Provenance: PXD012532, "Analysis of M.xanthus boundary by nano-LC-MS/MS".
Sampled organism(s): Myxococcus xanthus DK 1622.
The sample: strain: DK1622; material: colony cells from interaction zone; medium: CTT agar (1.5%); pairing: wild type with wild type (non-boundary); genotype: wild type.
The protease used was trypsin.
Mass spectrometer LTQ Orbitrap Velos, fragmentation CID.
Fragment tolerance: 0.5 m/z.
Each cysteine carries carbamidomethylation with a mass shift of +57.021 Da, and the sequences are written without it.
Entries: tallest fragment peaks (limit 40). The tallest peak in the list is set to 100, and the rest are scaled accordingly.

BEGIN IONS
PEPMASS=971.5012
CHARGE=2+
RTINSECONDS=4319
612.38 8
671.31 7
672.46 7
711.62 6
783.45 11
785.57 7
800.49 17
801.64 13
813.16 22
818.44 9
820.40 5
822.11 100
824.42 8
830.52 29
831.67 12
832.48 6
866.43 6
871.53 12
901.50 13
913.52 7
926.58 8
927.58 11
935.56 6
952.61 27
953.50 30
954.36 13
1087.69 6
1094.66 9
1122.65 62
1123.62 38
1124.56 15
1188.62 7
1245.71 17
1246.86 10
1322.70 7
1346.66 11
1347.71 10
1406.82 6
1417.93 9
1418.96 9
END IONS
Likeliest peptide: LSVPQATGTDAAPVMDQLK, probability 0.99
Mods: none
Calculated mass: 1940.9877 Da
Intensity explained: 56%
Protein: Iron ABC transporter (MXAN_6081, Q1CZF7)
Protein positions: 148-166
Species: Myxococcus xanthus
Residues the ladder does not order: L1-S2, P4-Q5, D10-A11, P13-K19
Peak assignments: {"y(16)-H2O^2": 813.16, "y(16)^2": 822.11, "y(7)": 830.52, "y(7) M+1": 831.67, "y(17)^2": 871.53, "y(8)": 901.50, "b(10)-H2O": 952.61, "b(10)-NH3": 953.50, "b(10)-NH3 M+1": 954.36, "y(10)": 1087.69, "b(12)-H2O": 1094.66, "y(11)": 1188.62, "y(12)": 1245.71, "y(12) M+1": 1246.86, "y(13)": 1346.66, "y(13) M+1": 1347.71, "y(14)": 1417.93, "y(14) M+1": 1418.96}